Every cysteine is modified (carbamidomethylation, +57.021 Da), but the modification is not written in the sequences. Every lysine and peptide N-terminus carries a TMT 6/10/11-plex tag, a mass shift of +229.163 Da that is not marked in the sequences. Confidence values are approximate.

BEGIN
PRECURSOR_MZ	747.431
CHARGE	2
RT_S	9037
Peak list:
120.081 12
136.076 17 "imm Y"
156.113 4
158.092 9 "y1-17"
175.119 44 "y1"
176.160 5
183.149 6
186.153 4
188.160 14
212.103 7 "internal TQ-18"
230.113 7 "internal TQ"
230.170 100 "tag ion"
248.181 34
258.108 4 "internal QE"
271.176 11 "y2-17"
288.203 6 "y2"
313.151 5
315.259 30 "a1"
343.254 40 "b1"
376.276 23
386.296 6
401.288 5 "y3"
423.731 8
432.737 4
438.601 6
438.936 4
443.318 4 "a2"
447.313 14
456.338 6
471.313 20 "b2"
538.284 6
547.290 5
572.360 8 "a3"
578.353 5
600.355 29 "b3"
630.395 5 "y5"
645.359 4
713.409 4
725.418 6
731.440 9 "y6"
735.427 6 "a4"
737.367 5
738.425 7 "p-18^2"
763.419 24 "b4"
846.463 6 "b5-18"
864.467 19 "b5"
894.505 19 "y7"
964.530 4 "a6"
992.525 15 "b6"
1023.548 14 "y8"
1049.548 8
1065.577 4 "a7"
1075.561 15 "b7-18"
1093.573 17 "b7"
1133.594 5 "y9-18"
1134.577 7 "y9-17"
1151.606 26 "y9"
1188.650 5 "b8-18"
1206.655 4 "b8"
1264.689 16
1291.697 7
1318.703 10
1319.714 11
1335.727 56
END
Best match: LQEYTQTILR 0.99
Elemental formula: C64[13C]4H113N16[15N]O20
Monoisotopic mass: 1492.8452 Da
Intensity explained: 65%
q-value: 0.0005
Protein match: Calretinin (CALB2, P22676)

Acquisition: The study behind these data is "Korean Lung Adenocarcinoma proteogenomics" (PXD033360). Species of origin: Homo sapiens. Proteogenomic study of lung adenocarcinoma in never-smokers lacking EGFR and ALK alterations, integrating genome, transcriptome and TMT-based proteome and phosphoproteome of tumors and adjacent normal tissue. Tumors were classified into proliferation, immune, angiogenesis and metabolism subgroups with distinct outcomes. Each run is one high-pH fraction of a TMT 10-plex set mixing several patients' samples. Conditions of this sample: material: lung tissue; clinical group: never-smoker lung adenocarcinoma without EGFR or ALK alteration; extract: tryptic peptides, high-pH reversed-phase fraction, global proteome; fraction: 7. The digest was prepared with trypsin. Acquisition: HCD on Q Exactive.